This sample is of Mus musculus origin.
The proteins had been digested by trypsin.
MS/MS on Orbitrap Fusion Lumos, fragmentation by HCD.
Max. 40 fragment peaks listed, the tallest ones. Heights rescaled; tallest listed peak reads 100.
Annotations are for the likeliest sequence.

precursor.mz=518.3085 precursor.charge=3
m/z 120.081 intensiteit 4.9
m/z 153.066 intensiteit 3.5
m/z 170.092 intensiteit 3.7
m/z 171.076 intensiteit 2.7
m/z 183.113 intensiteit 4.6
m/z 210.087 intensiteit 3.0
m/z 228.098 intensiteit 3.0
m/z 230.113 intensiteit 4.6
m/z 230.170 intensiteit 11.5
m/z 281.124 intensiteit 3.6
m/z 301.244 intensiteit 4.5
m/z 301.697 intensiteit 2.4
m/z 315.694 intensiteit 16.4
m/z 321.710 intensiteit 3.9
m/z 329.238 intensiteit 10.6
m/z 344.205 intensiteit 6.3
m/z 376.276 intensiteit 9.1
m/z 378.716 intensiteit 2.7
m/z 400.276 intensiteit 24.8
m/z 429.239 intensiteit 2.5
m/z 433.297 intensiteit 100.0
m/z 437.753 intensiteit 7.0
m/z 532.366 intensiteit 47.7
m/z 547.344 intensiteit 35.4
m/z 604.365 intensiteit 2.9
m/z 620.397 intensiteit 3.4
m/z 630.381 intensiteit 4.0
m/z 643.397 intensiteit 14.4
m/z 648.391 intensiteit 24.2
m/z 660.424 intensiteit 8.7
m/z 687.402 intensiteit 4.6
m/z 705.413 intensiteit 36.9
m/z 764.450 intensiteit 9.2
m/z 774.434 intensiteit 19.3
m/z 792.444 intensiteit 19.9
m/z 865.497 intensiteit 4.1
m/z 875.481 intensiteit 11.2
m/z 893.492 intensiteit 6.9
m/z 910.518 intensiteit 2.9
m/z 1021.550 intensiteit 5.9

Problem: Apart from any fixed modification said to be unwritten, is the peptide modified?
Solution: Yes. Reportable: a TMT 6/10/11-plex tag on the N-terminus and a TMT 6/10/11-plex tag on K11.

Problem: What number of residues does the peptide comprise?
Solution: The peptide has 11 residues.

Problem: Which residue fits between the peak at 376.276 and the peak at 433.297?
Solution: The gap equals 57.021 and corresponds to glycine (G), which has a residue mass of 57.021.

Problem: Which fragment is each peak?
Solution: imm(F) = 120.081 | int TQ = 230.113 | tag ion = 230.170 | a1 = 301.244 | b1 = 329.238 | y1 = 376.276 | b2 = 400.276 | y2 = 433.297 | y3 = 532.366 | b3 = 547.344 | a4 = 620.397 | b4-H2O = 630.381 | y4-NH3 = 643.397 | b4 = 648.391 | y4 = 660.424 | b5-H2O = 687.402 | b5 = 705.413 | a6 = 764.450 | b6-H2O = 774.434 | b6 = 792.444 | a7 = 865.497 | b7-H2O = 875.481 | b7 = 893.492 | b8 = 1021.550

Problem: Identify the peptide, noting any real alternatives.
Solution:
  (+229.16)-VAFTGSTQVGK(+229.16) [0.99]

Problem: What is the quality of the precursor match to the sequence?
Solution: The error is +0.7 ppm, given a calculated m/z of 518.3082.